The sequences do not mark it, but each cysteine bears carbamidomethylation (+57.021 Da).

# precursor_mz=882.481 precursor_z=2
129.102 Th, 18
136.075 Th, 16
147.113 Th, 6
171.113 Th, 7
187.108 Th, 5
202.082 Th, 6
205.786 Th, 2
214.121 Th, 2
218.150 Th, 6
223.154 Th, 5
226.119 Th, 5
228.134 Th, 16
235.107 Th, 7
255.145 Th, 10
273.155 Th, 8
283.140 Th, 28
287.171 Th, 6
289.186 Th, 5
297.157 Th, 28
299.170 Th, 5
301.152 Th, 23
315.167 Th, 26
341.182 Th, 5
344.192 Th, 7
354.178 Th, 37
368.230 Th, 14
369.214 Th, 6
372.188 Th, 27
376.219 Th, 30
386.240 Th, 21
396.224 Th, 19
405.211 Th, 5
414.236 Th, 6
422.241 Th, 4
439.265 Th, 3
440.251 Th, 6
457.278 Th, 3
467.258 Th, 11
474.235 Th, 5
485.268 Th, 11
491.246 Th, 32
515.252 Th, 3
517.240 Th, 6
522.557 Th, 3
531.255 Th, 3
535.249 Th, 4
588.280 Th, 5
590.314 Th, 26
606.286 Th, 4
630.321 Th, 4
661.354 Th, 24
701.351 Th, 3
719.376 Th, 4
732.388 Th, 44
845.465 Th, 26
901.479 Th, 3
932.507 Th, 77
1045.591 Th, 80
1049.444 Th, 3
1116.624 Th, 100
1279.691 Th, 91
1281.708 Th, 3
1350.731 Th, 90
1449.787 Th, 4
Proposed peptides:
- IGGSVAYALSIAAVDSAAK: confident
Chemical formula: C78H130N20O26
Calculated mass: 1762.9465 Da
Share of listed intensity explained: 80%
Cleavages seen: 17 of 18
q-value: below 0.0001
Species: Nitrososphaera viennensis
Neutral mass: 1762.947 Da
Stretches of unproven order: I1-G2
What each peak is:
ion	m/z
y1	147.11
y2	218.15
y3	289.19
y4	376.22
y5	491.25
y6	590.31
y7	661.35
y8	732.39
y9	845.47
y10	932.51
y11	1045.59
y12	1116.62
y13	1279.69
y14	1350.73
y15	1449.79
b2	171.11
b3	228.13
b4	315.17
b5	414.24
b6	485.27
b8	719.38
y1-H2O	129.10
b4-H2O	297.16
b5-H2O	396.22
b6-H2O	467.26
b7-H2O	630.32
b10-H2O	901.48
a4	287.17
a5	386.24
a6	457.28
internal SV	187.11
internal GGS	202.08
internal AY	235.11
internal GGSV	301.15
internal VAYA	405.21
Imm-Y	136.08

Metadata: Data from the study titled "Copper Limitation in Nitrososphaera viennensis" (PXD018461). Sample: Nitrososphaera viennensis EN76. Sample details: strain: EN76; material: cells; treatment: copper limitation (TETA chelator); time: 13 days; extract: TRIzol protein extract. The protein sample was treated with trypsin for digestion. Spectra were acquired on Q Exactive Plus. Multiply charged fragments may be listed at their singly charged m/z, since the data were charge-deconvoluted.